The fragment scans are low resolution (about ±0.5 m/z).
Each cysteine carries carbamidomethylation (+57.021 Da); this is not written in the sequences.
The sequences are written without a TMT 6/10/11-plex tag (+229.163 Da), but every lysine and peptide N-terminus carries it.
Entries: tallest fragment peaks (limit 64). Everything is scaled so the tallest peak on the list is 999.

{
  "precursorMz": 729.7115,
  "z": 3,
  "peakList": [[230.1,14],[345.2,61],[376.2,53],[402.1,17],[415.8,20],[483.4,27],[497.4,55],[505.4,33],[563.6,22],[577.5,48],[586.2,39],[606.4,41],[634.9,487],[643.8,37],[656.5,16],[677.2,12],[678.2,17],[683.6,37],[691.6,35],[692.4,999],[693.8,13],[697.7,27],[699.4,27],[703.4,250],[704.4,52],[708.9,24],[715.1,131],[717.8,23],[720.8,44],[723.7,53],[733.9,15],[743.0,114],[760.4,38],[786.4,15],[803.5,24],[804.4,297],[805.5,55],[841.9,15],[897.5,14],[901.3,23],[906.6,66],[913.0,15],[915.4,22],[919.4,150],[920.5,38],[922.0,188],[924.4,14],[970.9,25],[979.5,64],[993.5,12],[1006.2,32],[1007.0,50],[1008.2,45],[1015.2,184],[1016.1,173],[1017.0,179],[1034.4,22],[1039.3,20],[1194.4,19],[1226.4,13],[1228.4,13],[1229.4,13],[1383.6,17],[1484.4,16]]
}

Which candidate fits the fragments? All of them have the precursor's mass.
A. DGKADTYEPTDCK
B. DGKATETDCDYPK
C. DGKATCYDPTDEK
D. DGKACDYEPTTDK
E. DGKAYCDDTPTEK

Answer: E

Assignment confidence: 0.99
Assigned peaks:
ion	m/z
b1	345.2
y1	376.2
b5++	497.4
y2	505.4
b6++	577.5
y3	606.4
b7++	634.9
b8++	692.4
y4	703.4
y4 isotope	704.4
y10++	715.1
prec-H2O+++	723.7
b9++	743.0
y5	804.4
y5 isotope	805.5
b12++	906.6
y6	919.4
y6 isotope	920.5
y12++	922.0
b5	993.5
y7	1034.4